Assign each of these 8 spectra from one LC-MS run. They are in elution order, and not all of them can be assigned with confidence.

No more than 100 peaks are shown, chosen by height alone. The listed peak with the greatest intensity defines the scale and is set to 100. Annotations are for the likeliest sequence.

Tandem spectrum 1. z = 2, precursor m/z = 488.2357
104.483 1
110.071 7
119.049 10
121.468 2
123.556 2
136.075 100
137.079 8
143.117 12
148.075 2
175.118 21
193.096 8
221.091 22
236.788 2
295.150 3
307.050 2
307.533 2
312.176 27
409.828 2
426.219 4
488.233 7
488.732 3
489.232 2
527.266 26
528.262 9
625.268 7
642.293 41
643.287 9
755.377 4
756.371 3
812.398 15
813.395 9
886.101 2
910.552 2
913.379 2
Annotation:
- y1 +R, 175.118
- y2 +H, 312.176
- y3 +N, 426.219
- y4 +T, 527.266
- y5 +N(+0.98), 642.293
- y6 +L, 755.377
- y7 +G, 812.398
- b2 +YG, 221.091
- y2-NH3, 295.150
- y5-NH3, 625.268
- a2, 193.096
- p++, 488.233
- imm(H), 110.071
- imm(Y), 136.075
- imm(Y) M+1, 137.079
- p++ M+1, 488.732
- p++ M+2, 489.232
- y7 M+1, 813.395
Top candidate: YGLN(+0.98)TNHR [secure, 98%]
Theoretical neutral mass: 974.4570 Da | Bond coverage: 7 of 7 | Order taken from the database: none

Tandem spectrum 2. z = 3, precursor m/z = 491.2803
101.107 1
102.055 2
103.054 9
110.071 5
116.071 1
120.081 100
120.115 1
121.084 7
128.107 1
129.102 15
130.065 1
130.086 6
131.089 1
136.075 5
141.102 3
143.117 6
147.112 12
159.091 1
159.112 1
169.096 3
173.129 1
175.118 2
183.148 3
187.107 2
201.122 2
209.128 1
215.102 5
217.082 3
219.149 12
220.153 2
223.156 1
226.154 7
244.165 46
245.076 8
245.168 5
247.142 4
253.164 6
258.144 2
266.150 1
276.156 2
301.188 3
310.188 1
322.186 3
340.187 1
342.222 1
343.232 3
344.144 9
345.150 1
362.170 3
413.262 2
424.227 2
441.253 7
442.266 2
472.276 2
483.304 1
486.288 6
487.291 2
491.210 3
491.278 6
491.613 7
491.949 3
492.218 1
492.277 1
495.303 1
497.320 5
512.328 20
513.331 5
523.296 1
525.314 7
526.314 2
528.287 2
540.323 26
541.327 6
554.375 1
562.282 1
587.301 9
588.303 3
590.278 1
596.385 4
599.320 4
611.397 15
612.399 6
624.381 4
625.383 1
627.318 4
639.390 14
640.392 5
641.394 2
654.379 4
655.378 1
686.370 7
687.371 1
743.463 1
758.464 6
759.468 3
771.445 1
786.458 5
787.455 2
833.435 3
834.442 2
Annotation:
- y1 +K, 147.112
- y2 +P, 244.165
- y3 +V, 343.232
- y4 +E, 472.276
- y5 +D, 587.301
- y6 +V, 686.370
- y7 +F, 833.435
- b4, 441.253
- b5 +V, 540.323
- b6 +V, 639.390
- b7 +F, 786.458
- y1-H2O, 129.102
- y1-NH3, 130.086
- y2-H2O, 226.154
- b2-NH3, 310.188
- b4-NH3, 424.227
- b5-NH3, 523.296
- a1, 143.117
- a4, 413.262
- a5, 512.328
- a6, 611.397
- a7, 758.464
- p+++, 491.278
- VD-CO internal, 187.107
- VD internal, 215.102
- DE-CO internal, 217.082
- VF-CO internal, 219.149
- DE internal, 245.076
- VF internal, 247.142
- VDE internal, 344.144
- FVD internal, 362.170
- FVDE internal, 491.210
- imm(K), 101.107
- imm(E), 102.055
- imm(F), 120.081
- imm(F) M+1, 121.084
- y1-NH3 M+1, 131.089
- VF-CO internal M+1, 220.153
- y2 M+1, 245.168
- VDE internal M+1, 345.150
- p+++ M+1, 491.613
- p+++ M+2, 491.949
- a5 M+1, 513.331
- b5 M+1, 541.327
- y5 M+1, 588.303
- a6 M+1, 612.399
- b6 M+1, 640.392
- b6 M+2, 641.394
- y6 M+1, 687.371
- a7 M+1, 759.468
- b7 M+1, 787.455
- y7 M+1, 834.442
Top candidate: (+57.02)-LRGGVVFVDEVPK [favoured, 65%]

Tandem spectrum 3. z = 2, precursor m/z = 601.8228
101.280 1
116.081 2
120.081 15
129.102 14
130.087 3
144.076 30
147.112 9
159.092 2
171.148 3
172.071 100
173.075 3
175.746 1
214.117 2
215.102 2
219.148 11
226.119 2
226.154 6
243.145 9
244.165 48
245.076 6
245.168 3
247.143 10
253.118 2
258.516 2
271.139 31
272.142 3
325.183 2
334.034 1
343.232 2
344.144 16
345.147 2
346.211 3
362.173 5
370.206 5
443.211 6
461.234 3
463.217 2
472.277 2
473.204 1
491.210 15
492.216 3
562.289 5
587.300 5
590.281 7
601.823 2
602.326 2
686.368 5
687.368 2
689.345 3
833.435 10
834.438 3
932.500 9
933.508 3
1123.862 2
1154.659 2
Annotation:
- y1 +K, 147.112
- y2 +P, 244.165
- y3 +V, 343.232
- y4 +E, 472.277
- y5 +D, 587.300
- y6 +V, 686.368
- y7 +F, 833.435
- y8 +V, 932.500
- b2 +(+57.02)-GG, 172.071
- b3 +V, 271.139
- b4 +V, 370.206
- y1-H2O, 129.102
- y1-NH3, 130.087
- y2-H2O, 226.154
- a2, 144.076
- a3, 243.145
- p++, 601.823
- VD internal, 215.102
- VF-CO internal, 219.148
- DE internal, 245.076
- VF internal, 247.143
- VDE internal, 344.144
- VVF internal, 346.211
- VDEV internal, 443.211
- VFVD internal, 461.234
- FVDE internal, 491.210
- imm(F), 120.081
- b2 M+1, 173.075
- y2 M+1, 245.168
- b3 M+1, 272.142
- VDE internal M+1, 345.147
- FVDE internal M+1, 492.216
- p++ M+1, 602.326
- y6 M+1, 687.368
- y7 M+1, 834.438
- y8 M+1, 933.508
Top candidate: (+57.02)-GGVVFVDEVPK [favoured, 75%]

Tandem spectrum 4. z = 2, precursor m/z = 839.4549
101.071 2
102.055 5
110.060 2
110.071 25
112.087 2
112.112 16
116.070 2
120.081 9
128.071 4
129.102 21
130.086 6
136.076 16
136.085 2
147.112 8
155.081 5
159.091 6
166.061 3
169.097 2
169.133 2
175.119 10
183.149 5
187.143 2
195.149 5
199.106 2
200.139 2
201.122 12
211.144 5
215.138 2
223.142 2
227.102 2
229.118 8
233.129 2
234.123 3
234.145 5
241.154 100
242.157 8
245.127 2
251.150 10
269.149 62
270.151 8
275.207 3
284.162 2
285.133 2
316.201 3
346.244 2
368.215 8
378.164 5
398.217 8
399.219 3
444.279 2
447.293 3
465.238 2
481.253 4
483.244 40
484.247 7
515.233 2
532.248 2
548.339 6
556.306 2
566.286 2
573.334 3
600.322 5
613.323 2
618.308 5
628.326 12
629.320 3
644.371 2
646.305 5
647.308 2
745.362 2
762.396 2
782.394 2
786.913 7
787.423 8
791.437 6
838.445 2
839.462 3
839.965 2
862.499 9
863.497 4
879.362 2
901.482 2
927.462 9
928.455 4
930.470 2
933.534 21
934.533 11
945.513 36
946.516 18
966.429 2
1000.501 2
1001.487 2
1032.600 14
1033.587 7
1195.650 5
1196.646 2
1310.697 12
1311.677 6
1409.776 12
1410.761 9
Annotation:
- y1 +K, 147.112
- y2 +K, 275.207
- y3 +A, 346.244
- y4 +T, 447.293
- y5 +T, 548.339
- y8 +SQV, 862.499
- y9 +A, 933.534
- y10 +V, 1032.600
- y11 +Y, 1195.650
- y12 +D, 1310.697
- y13 +V, 1409.776
- b2 +(+26.02)-EI, 269.149
- b3 +V, 368.215
- b4 +D, 483.244
- b5 +Y, 646.305
- y1-H2O, 129.102
- y1-NH3, 130.086
- b4-H2O, 465.238
- a1, 128.071
- a2, 241.154
- a5, 618.308
- AK internal, 200.139
- VT internal, 201.122
- VDY internal, 378.164
- imm(Q), 101.071
- imm(E), 102.055
- imm(Y), 136.076
- a2 M+1, 242.157
- b2 M+1, 270.151
- b4 M+1, 484.247
- b5 M+1, 647.308
- y8 M+1, 863.497
- y9 M+1, 934.533
- y11 M+1, 1196.646
Top candidate: (+26.02)-EIVDYVASQVTTAKK [probable, 90%]
Theoretical neutral mass: 1676.8985 Da | Bond coverage: 11 of 14 | Order taken from the database: E1-I2, S8-V10

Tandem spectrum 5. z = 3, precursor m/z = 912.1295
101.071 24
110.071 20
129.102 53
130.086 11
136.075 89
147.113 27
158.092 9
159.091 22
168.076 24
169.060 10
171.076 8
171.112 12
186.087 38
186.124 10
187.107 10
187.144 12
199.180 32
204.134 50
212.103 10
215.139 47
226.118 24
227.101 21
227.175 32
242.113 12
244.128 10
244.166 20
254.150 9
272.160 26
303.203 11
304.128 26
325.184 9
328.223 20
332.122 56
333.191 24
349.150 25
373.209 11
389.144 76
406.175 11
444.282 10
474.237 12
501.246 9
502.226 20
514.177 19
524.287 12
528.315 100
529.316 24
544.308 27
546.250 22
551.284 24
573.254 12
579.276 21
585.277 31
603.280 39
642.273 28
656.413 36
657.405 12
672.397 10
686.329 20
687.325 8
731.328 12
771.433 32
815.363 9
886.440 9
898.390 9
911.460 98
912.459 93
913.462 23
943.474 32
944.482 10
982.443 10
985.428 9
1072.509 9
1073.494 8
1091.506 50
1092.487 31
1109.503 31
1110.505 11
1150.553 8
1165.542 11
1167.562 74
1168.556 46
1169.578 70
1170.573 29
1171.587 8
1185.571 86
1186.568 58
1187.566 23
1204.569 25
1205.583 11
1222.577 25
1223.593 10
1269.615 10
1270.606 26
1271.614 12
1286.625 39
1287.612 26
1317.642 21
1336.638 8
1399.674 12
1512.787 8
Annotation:
- y1 +K, 147.113
- y2 +G, 204.134
- y3 +V, 303.203
- y6 +PGA, 528.315
- y7 +K, 656.413
- y8 +D, 771.433
- y10 +GD, 943.474
- y11 +E, 1072.509
- y12 +P(+15.99), 1185.571
- y13 +T, 1286.625
- y15 +LI, 1512.787
- b2 +QG, 186.087
- b3 +Y, 349.150
- b4 +G, 406.175
- b11, 1109.503
- b12 +I, 1222.577
- y1-H2O, 129.102
- y1-NH3, 130.086
- y2-H2O, 186.124
- y2-NH3, 187.107
- y12-H2O, 1167.562
- y13-NH3, 1269.615
- b2-H2O, 168.076
- b2-NH3, 169.060
- b3-NH3, 332.122
- b4-NH3, 389.144
- b5-H2O, 501.246
- b5-NH3, 502.226
- b6-NH3, 603.280
- b7-H2O, 731.328
- b11-H2O, 1091.506
- b11-NH3, 1092.487
- b12-H2O, 1204.569
- b13-H2O, 1317.642
- a1, 101.071
- a2, 158.092
- GL internal, 171.112
- LT-CO internal, 187.144
- IL-CO internal, 199.180
- LT internal, 215.139
- PGA internal, 226.118
- IL internal, 227.175
- DK internal, 244.128
- GLT-H2O internal, 254.150
- GLT internal, 272.160
- PGAV internal, 325.184
- LIT internal, 328.223
- TSAI internal, 373.209
- imm(Y), 136.075
- y6 M+1, 529.316
- y10 M+1, 944.482
- b11 M+1, 1110.505
- y12-H2O M+1, 1168.556
- y12 M+1, 1186.568
- y12 M+2, 1187.566
Top candidate: QGYGLTETTSAILITP(+15.99)EGDDKPGAVGK [favoured, 70%]

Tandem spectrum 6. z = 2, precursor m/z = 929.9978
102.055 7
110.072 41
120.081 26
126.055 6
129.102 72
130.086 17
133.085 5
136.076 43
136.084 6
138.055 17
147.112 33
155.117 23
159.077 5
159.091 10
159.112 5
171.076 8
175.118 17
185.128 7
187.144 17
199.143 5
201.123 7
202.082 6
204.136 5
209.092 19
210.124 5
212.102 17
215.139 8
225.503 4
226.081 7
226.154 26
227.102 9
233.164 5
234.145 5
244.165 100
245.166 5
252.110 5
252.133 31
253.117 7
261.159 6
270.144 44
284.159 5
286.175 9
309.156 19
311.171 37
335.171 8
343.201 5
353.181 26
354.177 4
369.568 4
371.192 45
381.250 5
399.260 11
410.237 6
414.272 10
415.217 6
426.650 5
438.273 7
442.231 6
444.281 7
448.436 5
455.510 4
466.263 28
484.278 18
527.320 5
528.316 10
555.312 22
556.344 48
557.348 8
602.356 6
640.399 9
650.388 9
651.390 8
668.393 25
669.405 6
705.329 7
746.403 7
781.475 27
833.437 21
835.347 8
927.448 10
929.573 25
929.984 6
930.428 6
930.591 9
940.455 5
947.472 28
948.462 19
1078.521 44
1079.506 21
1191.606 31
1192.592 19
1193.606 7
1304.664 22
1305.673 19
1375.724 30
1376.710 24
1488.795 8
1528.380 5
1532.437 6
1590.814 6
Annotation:
- y1 +K, 147.112
- y2 +P, 244.165
- y4 +GL, 414.272
- y6 +ST, 602.356
- y8 +SG, 746.403
- y9 +S, 833.437
- y10 +N, 947.472
- y11 +M, 1078.521
- y12 +I, 1191.606
- y13 +L, 1304.664
- y14 +A, 1375.724
- y15 +I, 1488.795
- b2 +(+26.02)-DK, 270.144
- b3 +T, 371.192
- b4 +I, 484.278
- b5 +A, 555.312
- b6 +L, 668.393
- b7 +I, 781.475
- y1-H2O, 129.102
- y1-NH3, 130.086
- y2-H2O, 226.154
- b2-H2O, 252.133
- b2-NH3, 253.117
- b3-H2O, 353.181
- b4-H2O, 466.263
- b6-H2O, 650.388
- a3, 343.201
- a5, 527.320
- a6, 640.399
- TG internal, 159.077
- IA internal, 185.128
- TI-CO internal, 187.144
- NS internal, 202.082
- TI internal, 215.139
- TIA internal, 286.175
- TIAL internal, 399.260
- y2 M+1, 245.166
- b6-H2O M+1, 651.390
- y13 M+1, 1305.673
Top candidate: (+26.02)-DKTIALIMNSSGSTGLPK [probable, 85%]
Theoretical neutral mass: 1857.9870 Da | Bond coverage: 13 of 17 | Order taken from the database: D1-K2, S11-G12, S13-T14, G15-L16

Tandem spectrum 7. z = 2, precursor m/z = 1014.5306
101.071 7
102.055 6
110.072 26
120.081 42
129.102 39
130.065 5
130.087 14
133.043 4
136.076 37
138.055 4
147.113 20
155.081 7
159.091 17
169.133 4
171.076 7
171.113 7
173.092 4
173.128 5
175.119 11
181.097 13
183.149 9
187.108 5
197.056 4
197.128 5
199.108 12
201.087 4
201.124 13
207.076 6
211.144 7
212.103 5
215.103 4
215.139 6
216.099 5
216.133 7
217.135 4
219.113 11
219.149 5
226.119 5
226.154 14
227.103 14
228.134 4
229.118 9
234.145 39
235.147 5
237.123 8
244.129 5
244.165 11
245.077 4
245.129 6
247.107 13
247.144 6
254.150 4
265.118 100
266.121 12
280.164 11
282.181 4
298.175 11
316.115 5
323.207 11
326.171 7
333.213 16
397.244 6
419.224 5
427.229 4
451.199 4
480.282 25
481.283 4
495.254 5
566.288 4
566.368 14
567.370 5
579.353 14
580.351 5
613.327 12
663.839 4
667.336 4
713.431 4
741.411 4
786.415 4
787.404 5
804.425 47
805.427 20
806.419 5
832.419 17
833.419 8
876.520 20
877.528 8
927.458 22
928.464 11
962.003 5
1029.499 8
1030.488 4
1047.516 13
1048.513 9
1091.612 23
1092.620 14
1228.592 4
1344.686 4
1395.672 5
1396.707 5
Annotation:
- y1 +K, 147.113
- y2 +S, 234.145
- y3 +V, 333.213
- y4 +F, 480.282
- y5 +V, 579.353
- y8 +PTV, 876.520
- y10 +SQ, 1091.612
- b2 +E(+21.98)L, 265.118
- y1-H2O, 129.102
- y1-NH3, 130.087
- y2-H2O, 216.133
- b2-H2O, 247.107
- a2, 237.123
- PTV-H2O internal, 280.164
- PTV internal, 298.175
- PTVV internal, 397.244
- imm(Q), 101.071
- imm(F), 120.081
- y2 M+1, 235.147
- b2 M+1, 266.121
- y4 M+1, 481.283
- y5 M+1, 580.351
- y8 M+1, 877.528
- y10 M+1, 1092.620
Top candidate: ELLNSMNISQPTVVFVSK with a sodium ion in place of a proton (+21.982 Da) (unlocalised) [uncertain, 40%]

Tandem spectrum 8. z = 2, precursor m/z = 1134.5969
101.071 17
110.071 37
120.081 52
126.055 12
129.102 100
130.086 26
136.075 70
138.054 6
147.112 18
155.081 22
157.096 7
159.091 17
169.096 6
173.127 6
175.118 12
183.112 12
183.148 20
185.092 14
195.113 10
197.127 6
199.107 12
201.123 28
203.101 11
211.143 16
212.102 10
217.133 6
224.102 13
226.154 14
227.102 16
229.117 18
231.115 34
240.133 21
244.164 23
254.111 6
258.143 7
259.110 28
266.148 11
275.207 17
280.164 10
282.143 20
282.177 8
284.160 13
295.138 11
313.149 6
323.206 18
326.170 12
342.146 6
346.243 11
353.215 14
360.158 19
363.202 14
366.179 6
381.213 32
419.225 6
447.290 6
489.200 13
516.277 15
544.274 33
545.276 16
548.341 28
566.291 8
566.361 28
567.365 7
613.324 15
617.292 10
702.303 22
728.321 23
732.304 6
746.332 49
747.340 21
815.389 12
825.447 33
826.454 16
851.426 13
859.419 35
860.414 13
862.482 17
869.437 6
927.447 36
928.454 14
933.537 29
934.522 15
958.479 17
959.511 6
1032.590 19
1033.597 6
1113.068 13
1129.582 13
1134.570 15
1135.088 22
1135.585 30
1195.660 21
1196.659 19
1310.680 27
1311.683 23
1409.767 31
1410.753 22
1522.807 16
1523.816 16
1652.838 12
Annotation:
- y1 +K, 147.112
- y2 +K, 275.207
- y3 +A, 346.243
- y4 +T, 447.290
- y5 +T, 548.341
- y8 +SQV, 862.482
- y9 +A, 933.537
- y10 +V, 1032.590
- y11 +Y, 1195.660
- y12 +D, 1310.680
- y13 +V, 1409.767
- b2 +(+26.02)-TM, 259.110
- b3 +T, 360.158
- b4 +E, 489.200
- b5 +K, 617.292
- b6 +E, 746.332
- b7 +I, 859.419
- b8 +V, 958.479
- y1-H2O, 129.102
- y1-NH3, 130.086
- b3-H2O, 342.146
- b6-H2O, 728.321
- a2, 231.115
- VAS-H2O internal, 240.133
- VAS internal, 258.143
- imm(Q), 101.071
- imm(Y), 136.075
- b6 M+1, 747.340
- y10 M+1, 1033.597
- y11 M+1, 1196.659
- y12 M+1, 1311.683
Top candidate: (+26.02)-TMTEKEIVDYVASQVTTAKK [probable, 85%]
Theoretical neutral mass: 2267.1719 Da | Bond coverage: 16 of 19 | Order taken from the database: T1-M2, S13-V15

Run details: Proteolytic enzyme: trypsin. Setup: Q Exactive, HCD.